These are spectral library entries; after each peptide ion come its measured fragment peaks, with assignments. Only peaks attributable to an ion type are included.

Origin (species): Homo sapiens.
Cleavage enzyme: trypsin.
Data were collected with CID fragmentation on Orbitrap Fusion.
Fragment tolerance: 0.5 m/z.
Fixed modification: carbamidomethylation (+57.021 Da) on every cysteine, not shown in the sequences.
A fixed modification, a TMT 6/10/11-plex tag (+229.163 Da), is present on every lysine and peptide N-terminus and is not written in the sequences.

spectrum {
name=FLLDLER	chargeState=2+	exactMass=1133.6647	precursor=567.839
M/Z	rel_int [%]	label
175.0	4	y(1)+
377.0	5	b(1)+
416.9	56	y(3)+
490.0	7	b(2)+
491.0	2	b(2)+ isotope
531.9	3	y(4)+
558.4	4	precursor-H2O++
603.0	7	b(3)+
603.9	2	b(3)+ isotope
645.0	4	y(5)+
646.0	2	y(5)+ isotope
718.0	100	b(4)+
758.0	8	y(6)+
758.9	3	y(6)+ isotope
831.1	11	b(5)+
832.1	5	b(5)+ isotope
960.1	25	b(6)+
961.1	10	b(6)+ isotope
}
Probability correct: 98%

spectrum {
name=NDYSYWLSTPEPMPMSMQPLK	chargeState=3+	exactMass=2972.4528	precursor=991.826
M/Z	rel_int [%]	label
375.9	11	y(1)+
580.4	24	y(8)++
586.0	47	y(3)+
587.0	15	y(3)+ isotope
694.4	60	y(10)++
808.0	100	y(12)++
858.5	18	y(13)++
872.0	23	b(5)+
873.0	14	b(5)+ isotope
901.5	20	y(14)++
907.5	9	b(13)++
932.2	15	y(6)+
1051.7	10	y(16)++
1058.0	23	b(6)+
1059.0	12	b(6)+ isotope
1160.2	31	y(8)+
1161.2	24	y(8)+ isotope
1171.1	38	b(7)+
1172.1	25	b(7)+ isotope
1258.1	18	b(8)+ or y(19)++
1341.2	12	b(9)-H2O+
1359.3	73	b(9)+
1360.3	62	b(9)+ isotope
1388.4	17	y(10)+
1389.4	16	y(10)+ isotope
1585.4	29	b(11)+
1586.4	26	b(11)+ isotope
1614.5	20	y(12)+
1615.5	23	y(12)+ isotope
}
Probability correct: 99%

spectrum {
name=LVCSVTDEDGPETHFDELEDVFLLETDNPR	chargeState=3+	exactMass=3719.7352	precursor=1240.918
M/Z	rel_int [%]	label
386.0	24	y(3)+
688.9	34	b(4)+
730.9	31	y(6)+
844.2	26	y(7)+
1004.0	65	b(7)+
1005.0	32	b(7)+ isotope
1016.5	24	b(16)++
1036.2	27	y(17)-NH3++ or y(17)-H2O++
1044.9	36	y(17)++
1104.1	100	y(9)+
1133.2	48	b(8)+
1201.9	25	b(19)++
1203.2	45	y(10)+
1204.1	31	y(10)+ isotope
1248.2	96	b(9)+
1249.2	55	b(9)+ isotope
1305.1	24	b(10)+
1309.2	33	b(21)++
1349.8	28	y(23)-H2O++
1382.7	38	b(22)++
1951.7	31	y(16)+
}
Probability correct: 99%

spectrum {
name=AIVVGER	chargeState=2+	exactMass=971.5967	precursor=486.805
M/Z	rel_int [%]	label
300.9	20	b(1)+
343.8	16	y(3)-NH3+
413.9	39	b(2)+
442.9	13	y(4)-NH3+
459.8	18	y(4)+
477.4	69	precursor-H2O++
513.0	59	b(3)+
513.9	26	b(3)+ isotope
558.9	33	y(5)+
612.0	67	b(4)+
613.0	27	b(4)+ isotope
669.0	30	b(5)+
672.0	39	y(6)+
672.9	12	y(6)+ isotope
798.1	100	b(6)+
799.0	47	b(6)+ isotope
}
Probability correct: 90%

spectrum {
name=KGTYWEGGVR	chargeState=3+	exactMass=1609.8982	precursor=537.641
M/Z	rel_int [%]	label
387.9	54	y(4)+
388.9	9	y(4)+ isotope
611.9	100	b(6)++
668.9	95	b(8)++
703.0	21	y(6)+
703.9	9	y(6)+ isotope
}
Probability correct: 99%